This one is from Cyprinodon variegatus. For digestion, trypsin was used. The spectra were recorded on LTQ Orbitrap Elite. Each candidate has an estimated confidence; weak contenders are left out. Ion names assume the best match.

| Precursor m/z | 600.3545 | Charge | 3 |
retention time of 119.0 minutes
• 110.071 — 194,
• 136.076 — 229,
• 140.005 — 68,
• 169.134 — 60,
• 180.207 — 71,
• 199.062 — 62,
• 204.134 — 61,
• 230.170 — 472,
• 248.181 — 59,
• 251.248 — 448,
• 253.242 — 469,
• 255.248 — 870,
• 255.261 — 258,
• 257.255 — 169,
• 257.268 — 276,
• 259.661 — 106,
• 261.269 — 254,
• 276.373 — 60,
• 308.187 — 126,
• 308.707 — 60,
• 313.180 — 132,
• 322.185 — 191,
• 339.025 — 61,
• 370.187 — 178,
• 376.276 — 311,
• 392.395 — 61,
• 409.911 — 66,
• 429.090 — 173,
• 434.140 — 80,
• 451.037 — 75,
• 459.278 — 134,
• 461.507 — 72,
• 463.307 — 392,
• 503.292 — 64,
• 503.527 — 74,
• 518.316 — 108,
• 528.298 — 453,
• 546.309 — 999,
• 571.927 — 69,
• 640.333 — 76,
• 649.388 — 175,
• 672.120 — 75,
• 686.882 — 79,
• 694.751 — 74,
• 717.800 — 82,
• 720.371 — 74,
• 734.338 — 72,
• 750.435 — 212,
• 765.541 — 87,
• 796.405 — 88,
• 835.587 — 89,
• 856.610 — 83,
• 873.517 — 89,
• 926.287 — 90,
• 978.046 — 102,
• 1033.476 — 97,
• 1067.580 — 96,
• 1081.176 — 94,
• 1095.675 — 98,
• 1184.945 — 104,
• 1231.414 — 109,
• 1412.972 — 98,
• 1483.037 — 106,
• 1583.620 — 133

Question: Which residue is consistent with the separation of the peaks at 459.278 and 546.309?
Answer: A difference of 87.031 is observed; it matches serine (S), residue mass 87.032.

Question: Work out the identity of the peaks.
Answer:
376.28	y1 +K(tmt)
463.31	y2 +S
649.39	y3 +W
750.44	y4 +T
459.28	b3 +(tmt)-ATG
546.31	b4 +S
528.30	b4-H2O
518.32	a4
230.17	intact tag

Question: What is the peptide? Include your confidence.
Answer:
- (tmt)-ATGSPPPVITWSK(tmt) (very strong)

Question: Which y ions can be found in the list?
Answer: y1, y2, y3 and y4.

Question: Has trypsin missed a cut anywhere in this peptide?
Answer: No missed sites.